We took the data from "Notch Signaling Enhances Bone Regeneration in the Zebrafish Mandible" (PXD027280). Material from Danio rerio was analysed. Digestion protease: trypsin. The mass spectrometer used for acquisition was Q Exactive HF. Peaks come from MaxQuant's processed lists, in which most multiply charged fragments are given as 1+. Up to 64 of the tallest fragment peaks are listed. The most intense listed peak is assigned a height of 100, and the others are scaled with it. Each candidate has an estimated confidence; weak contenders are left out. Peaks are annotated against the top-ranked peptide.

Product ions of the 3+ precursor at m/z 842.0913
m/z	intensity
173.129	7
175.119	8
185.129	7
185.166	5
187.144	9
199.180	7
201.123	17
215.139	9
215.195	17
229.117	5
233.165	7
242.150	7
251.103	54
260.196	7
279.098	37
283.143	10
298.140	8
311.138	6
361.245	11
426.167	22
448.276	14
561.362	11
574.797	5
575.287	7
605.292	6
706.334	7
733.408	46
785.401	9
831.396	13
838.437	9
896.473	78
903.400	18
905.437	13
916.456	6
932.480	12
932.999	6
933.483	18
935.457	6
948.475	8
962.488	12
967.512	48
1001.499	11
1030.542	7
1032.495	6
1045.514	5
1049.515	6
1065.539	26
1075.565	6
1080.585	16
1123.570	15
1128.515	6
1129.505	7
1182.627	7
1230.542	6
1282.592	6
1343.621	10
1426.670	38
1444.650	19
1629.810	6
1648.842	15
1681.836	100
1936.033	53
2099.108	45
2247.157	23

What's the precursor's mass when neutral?
2523.252 Da, where the mass equals 3 times (m/z − 1.00728).

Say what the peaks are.
260.20 -> y_2, 361.25 -> y_3, 448.28 -> y_4, 561.36 -> y_5, 733.41 -> y_7, 896.47 -> y_8, 967.51 -> y_9, 1080.59 -> y_10, 933.00 -> y_17²⁺, 1936.03 -> y_18, 2099.11 -> y_19, 1123.57 -> y_20²⁺, 279.10 -> b_2, 426.17 -> b_3, 903.40 -> b_7, 1129.51 -> b_9, 1230.54 -> b_10, 1343.62 -> b_11, 1444.65 -> b_12, 1426.67 -> b_12-H2O, 251.10 -> a_2, 173.13 -> internal-IS-CO, 185.13 -> internal-LA, 187.14 -> internal-TL-CO, 201.12 -> internal-IS, 215.14 -> internal-TL, 229.12 -> internal-DI, 283.14 -> internal-YF-CO, 311.14 -> internal-YF

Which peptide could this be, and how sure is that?
DYFYASRPETLTLAYGDISTLK (confident)

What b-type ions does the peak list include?
b2, b3, b7, b9, b10, b11 and b12.

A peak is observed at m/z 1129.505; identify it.
The signal at m/z 1129.505 is annotated b_9: the first 9 residues (DYFYASRPE), charge 1+.